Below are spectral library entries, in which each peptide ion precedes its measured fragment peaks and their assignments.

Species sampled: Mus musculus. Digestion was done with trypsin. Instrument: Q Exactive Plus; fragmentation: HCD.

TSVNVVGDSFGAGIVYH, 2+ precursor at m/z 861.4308
(120.081 647) (imm. F)
(129.102 1000)
(130.086 242)
(136.075 464) (imm. Y)
(147.113 404)
(155.081 245)
(156.077 621) (y1)
(169.097 194)
(169.133 217)
(173.092 252)
(173.129 255)
(175.119 402)
(179.048 197)
(183.149 246)
(186.123 413)
(187.107 334)
(189.087 271) (b2)
(197.128 204)
(201.087 653)
(201.122 252)
(211.143 196)
(212.102 309)
(213.087 183)
(214.118 893)
(226.119 187)
(227.102 297)
(241.100 227)
(255.145 229)
(270.144 605) (b3-H2O)
(283.140 481) (int(SVN-H2O))
(301.151 231) (int(SVN))
(313.186 308) (int(VNV))
(314.169 399)
(315.169 125)
(319.140 605) (y2)
(358.178 121)
(384.187 199) (b4-H2O)
(402.201 512) (b4)
(418.209 424) (y3)
(456.247 242)
(461.180 881)
(483.255 363) (b5-H2O)
(484.245 126) (b5-NH3)
(501.267 564) (b5)
(514.265 124)
(548.212 220)
(573.324 474)
(588.313 266) (y5)
(646.298 438)
(655.410 120)
(705.319 178)
(716.369 360) (y7)
(804.385 206)
(847.367 277)
(950.482 280) (y9)
(960.464 120)
(1060.511 245)
(1122.523 698) (y11)
(1145.598 233)
(1173.607 257)
(1221.589 786) (y12)
(1232.626 242)
(1244.603 121)
(1260.637 566)
Certainty: confident

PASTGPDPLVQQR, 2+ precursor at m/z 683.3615
(97.730 179)
(102.055 26)
(110.071 73)
(129.102 73)
(130.086 25)
(136.075 34)
(141.102 269) (a2)
(147.112 56)
(169.097 289) (b2)
(171.077 25)
(175.119 212) (y1)
(183.149 176) (int(PL-CO))
(185.092 25) (int(PD-CO))
(201.087 31)
(211.143 113) (int(PL))
(213.086 33) (int(PD))
(215.139 31)
(228.098 21)
(230.113 28)
(238.118 63) (b3-H2O)
(239.096 29)
(242.149 25)
(244.093 26)
(244.165 86)
(256.128 172) (b3)
(261.118 22)
(270.108 56) (int(GPD))
(303.178 57) (y2)
(312.185 35)
(321.156 22)
(339.167 57) (b4-H2O)
(357.176 66) (b4)
(370.724 25) (y6++)
(371.154 23) (int(TGPD))
(378.177 58)
(396.189 64) (b5-H2O)
(414.202 27) (b5)
(429.177 30)
(431.233 130) (y3)
(441.220 66)
(476.763 78) (y8++)
(530.303 86) (y4)
(581.292 34)
(616.762 54)
(625.769 64)
(626.276 160) (b7)
(629.271 26)
(638.286 90)
(643.387 31) (y5)
(665.355 23)
(674.281 90)
(723.421 23)
(740.440 1000) (y6)
(757.391 35)
(766.387 314)
(790.386 31)
(881.399 35)
(952.525 276) (y8)
(1009.547 312) (y9)
(1053.483 74)
(1110.589 117) (y10)
(1154.532 101)
(1197.619 245) (y11)
(1268.648 111) (y12)
Certainty: confident

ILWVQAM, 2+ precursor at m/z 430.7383
(61.011 45)
(66.180 119)
(69.070 35)
(70.066 215)
(72.081 203) (imm. V)
(74.060 42)
(84.045 271) (imm. Q-NH3)
(84.081 76)
(86.097 983) (imm. L/I)
(86.101 22)
(97.065 53)
(97.732 49)
(98.984 97)
(101.060 33)
(101.071 197) (imm. Q)
(102.055 52)
(104.053 434) (imm. M)
(110.071 79)
(120.081 153)
(123.080 33)
(127.087 19)
(129.066 52)
(129.102 79)
(130.065 67)
(133.032 215)
(136.075 117)
(141.091 35)
(147.112 38)
(150.058 1000) (y1)
(155.081 34)
(159.091 538) (imm. W)
(167.055 22)
(169.085 52)
(169.133 21)
(173.092 39)
(175.089 38)
(175.118 50)
(197.129 19)
(199.180 251) (a2)
(200.102 63) (int(QA))
(208.953 19)
(221.095 184) (y2)
(227.174 183) (b2)
(228.133 97) (int(VQ))
(241.133 40)
(242.667 126)
(258.160 199) (int(WV-CO))
(272.175 35) (int(LW-CO))
(286.154 144) (int(WV))
(299.171 50) (int(VQA))
(300.170 131) (int(LW))
(331.143 98) (y3-H2O)
(349.153 22) (y3)
(360.029 93)
(361.026 74)
(368.233 79)
(397.186 38)
(399.237 36) (int(LWV))
(412.256 21)
(413.076 99)
(413.254 256) (b3)
(414.210 89) (int(WVQ))
(484.325 40) (a4)
(512.324 89) (b4)
Certainty: probable